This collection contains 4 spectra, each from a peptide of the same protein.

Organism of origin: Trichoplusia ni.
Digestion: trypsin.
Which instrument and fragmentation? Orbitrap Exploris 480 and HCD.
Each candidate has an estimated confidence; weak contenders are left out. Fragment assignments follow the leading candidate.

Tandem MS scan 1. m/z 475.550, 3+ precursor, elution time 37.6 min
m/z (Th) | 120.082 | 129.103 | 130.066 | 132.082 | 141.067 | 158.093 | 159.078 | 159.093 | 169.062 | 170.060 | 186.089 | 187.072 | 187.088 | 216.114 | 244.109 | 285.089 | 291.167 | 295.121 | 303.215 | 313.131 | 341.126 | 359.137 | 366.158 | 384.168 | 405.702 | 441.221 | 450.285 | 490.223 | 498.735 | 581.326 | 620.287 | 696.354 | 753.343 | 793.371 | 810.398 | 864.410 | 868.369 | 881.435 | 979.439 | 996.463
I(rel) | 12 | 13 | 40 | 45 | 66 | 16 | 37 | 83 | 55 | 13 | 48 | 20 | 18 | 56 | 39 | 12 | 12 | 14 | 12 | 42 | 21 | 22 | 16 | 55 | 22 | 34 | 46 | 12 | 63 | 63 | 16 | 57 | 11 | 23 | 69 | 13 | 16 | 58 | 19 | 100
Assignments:
* 996.463 = y8
* 159.093 = imm W
* 810.398 = y6
* 581.326 = y4
* 498.735 = y8^2+
* 881.435 = y7
* 696.354 = y5
* 216.114 = internal-GW-CO
* 169.062 = b2-NH3
* 186.089 = b2
* 450.285 = y3
* 244.109 = internal-GW
* 159.078 = internal-DA-CO
* 441.221 = y7^2+
* 793.371 = y6-NH3
* 405.702 = y6^2+
* 359.137 = internal-GWD
* 187.072 = internal-DA
* 979.439 = y8-NH3
* 620.287 = y10^2+
* 158.093 = a2
* 129.103 = y1-H2O
* 864.410 = y7-NH3
* 291.167 = y4^2+
* 303.215 = y2
* 120.082 = imm F
* 490.223 = y8-NH3^2+
Candidate peptides: {"ANGWDANDMFRK": "near certain, 99%"}

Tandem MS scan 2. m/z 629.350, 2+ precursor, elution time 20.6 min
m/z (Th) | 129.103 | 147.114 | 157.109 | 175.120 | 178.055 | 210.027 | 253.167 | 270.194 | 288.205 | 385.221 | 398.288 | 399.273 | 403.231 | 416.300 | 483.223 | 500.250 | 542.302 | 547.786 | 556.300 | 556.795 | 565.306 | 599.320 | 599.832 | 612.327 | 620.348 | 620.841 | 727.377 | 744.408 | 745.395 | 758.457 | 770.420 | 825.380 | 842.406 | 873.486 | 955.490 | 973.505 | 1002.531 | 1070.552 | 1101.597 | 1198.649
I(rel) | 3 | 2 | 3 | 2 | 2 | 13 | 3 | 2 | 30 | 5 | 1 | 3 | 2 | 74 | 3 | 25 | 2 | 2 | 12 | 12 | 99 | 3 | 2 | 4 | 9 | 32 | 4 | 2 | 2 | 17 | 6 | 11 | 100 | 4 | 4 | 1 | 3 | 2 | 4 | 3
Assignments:
* 842.406 = b7
* 416.300 = y3
* 620.841 = p-NH3^2+
* 500.250 = b4
* 758.457 = y6
* 556.300 = b9^2+
* 825.380 = b7-NH3
* 620.348 = p-H2O^2+
* 385.221 = b3
* 727.377 = b6
* 873.486 = y7
* 955.490 = b8
* 1101.597 = y9
* 483.223 = b4-NH3
* 129.103 = y1-H2O
* 399.273 = y3-NH3
* 599.320 = b5
* 1002.531 = y8
* 270.194 = internal-LR
* 147.114 = y1
* 542.302 = y9-H2O^2+
* 547.786 = b9-NH3^2+
* 398.288 = y3-H2O
Candidate peptides: {"RVEDVQDLRK": "near certain, 99%"}

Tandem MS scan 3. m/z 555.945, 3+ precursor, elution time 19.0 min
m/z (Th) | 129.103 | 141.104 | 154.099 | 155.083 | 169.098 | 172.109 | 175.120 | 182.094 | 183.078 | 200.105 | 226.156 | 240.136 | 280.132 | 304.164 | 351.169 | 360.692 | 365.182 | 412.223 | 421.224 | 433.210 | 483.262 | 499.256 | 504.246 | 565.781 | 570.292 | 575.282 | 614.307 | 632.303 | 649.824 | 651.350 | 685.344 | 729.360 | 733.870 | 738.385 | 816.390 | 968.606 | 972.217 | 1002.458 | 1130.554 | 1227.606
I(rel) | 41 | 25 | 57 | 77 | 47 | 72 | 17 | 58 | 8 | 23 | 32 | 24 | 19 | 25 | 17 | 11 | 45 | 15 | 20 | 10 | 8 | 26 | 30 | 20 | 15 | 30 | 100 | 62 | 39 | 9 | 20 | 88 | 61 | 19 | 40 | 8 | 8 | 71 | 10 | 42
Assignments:
* 614.307 = y12^2+
* 729.360 = y7
* 155.083 = internal-PG
* 172.109 = a2
* 1002.458 = y10
* 632.303 = y6
* 733.870 = y15^2+
* 182.094 = b2-H2O
* 169.098 = internal-AP
* 365.182 = y7^2+
* 1227.606 = y12
* 816.390 = y8
* 649.824 = y13^2+
* 226.156 = internal-PK
* 504.246 = y4
* 575.282 = y5
* 499.256 = internal-PKGES
* 141.104 = internal-AP-CO
* 304.164 = y2
* 240.136 = internal-APA
* 200.105 = b2
* 565.781 = y11^2+
* 685.344 = y14^2+
* 421.224 = b5-H2O
* 280.132 = b3-NH3
* 351.169 = b4-NH3
* 175.120 = y1
* 412.223 = internal-PKGE
* 433.210 = y3
* 1130.554 = y11
* 183.078 = b2-NH3
Candidate peptides: {"QAPAAPKGESPGAAEER": "near certain, 99%"}

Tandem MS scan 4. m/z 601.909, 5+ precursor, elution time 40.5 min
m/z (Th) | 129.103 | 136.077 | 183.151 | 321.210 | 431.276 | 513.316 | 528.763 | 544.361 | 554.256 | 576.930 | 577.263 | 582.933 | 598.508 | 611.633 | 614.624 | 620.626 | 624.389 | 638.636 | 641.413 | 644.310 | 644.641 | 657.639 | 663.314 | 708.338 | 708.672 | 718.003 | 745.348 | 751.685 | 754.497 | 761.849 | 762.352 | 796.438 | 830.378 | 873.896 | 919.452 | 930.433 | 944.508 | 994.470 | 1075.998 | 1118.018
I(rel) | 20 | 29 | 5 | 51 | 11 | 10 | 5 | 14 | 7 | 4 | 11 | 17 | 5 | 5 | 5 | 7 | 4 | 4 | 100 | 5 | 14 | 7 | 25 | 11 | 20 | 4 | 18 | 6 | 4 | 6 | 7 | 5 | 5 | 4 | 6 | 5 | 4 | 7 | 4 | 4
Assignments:
* 641.413 = y5
* 321.210 = y5^2+
* 136.077 = imm Y
* 663.314 = b18^3+
* 129.103 = y1-H2O
* 582.933 = b15^3+
* 544.361 = y4
* 431.276 = y3
* 994.470 = b18^2+
* 762.352 = b13^2+ isotope
* 620.626 = b16^3+
* 919.452 = b8
* 761.849 = b13^2+
* 930.433 = b16^2+
* 528.763 = b9^2+
* 598.508 = p-NH3^5+
* 644.310 = b17^3+
* 830.378 = b14^2+
* 873.896 = b15^2+
* 1118.018 = b20-NH3^2+
* 1075.998 = b19^2+
* 624.389 = y5-NH3
* 754.497 = y6
Candidate peptides: {"KNEEVYGVHSTYDHSLAGYTLPLQRK": "near certain, 99%"}

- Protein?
  Ataxin-2-like protein (LOC113495904, A0A7E5VQT9).

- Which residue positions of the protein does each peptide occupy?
  ANGWDANDMFRK (174-185), KNEEVYGVHSTYDHSLAGYTLPLQRK (185-210), RVEDVQDLRK (424-433), QAPAAPKGESPGAAEER (503-519).

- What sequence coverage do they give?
  Coverage 7% (64/905 residues).